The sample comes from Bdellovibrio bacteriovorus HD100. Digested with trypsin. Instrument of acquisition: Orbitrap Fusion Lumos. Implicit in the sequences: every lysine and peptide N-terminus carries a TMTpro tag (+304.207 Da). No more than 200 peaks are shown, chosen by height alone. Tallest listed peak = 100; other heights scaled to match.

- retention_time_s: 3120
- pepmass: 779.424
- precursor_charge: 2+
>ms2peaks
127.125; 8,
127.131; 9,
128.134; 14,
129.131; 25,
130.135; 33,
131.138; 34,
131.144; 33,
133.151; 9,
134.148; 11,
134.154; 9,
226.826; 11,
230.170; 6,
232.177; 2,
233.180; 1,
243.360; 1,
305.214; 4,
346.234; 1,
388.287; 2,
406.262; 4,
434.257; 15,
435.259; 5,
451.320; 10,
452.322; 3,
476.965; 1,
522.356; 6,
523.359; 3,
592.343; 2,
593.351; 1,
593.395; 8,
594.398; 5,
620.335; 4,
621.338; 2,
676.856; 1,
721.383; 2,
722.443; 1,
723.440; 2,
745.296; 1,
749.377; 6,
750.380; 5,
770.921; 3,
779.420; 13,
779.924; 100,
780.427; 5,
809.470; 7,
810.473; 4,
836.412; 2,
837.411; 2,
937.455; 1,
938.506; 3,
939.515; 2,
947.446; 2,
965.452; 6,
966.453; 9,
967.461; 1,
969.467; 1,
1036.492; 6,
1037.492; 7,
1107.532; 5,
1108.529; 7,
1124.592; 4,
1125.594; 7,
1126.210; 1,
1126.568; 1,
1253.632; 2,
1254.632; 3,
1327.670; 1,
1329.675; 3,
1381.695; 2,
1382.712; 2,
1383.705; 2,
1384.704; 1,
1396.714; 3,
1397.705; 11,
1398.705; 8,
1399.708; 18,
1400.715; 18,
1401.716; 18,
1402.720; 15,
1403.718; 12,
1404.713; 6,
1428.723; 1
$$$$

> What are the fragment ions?
tag reporter (127.13), tag reporter (127.13), tag reporter (128.13), tag reporter (129.13), tag reporter (130.14), tag reporter (131.14), tag reporter (131.14), tag reporter (133.15), tag reporter (134.15), tag reporter (134.15), cleaved tag (305.21), a1 (406.26), b1 (434.26), b1 isotope (435.26), y1 (451.32), y1 isotope (452.32), y2 (522.36), y2 isotope (523.36), a2 (592.34), a2 isotope (593.35), y3 (593.40), y3 isotope (594.40), b2 (620.34), b2 isotope (621.34), a3 (721.38), y4 (722.44), b3 (749.38), b3 isotope (750.38), precursor(2+) (779.42), y5 (809.47), y5 isotope (810.47), b4 (836.41), b4 isotope (837.41), a5 (937.46), y6 (938.51), y6 isotope (939.52), b5-H2O (947.45), b5 (965.45), b6 (1036.49), b6 isotope (1037.49), b7 (1107.53), y7 (1124.59)

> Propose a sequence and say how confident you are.
EWESEAAK (very strong)

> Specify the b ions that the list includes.
b1, b2, b3, b4, b5, b6 and b7.

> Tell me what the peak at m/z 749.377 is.
m/z: 749.377 | Ion: b3 | Description: the first 3 residues (EWE), charge 1+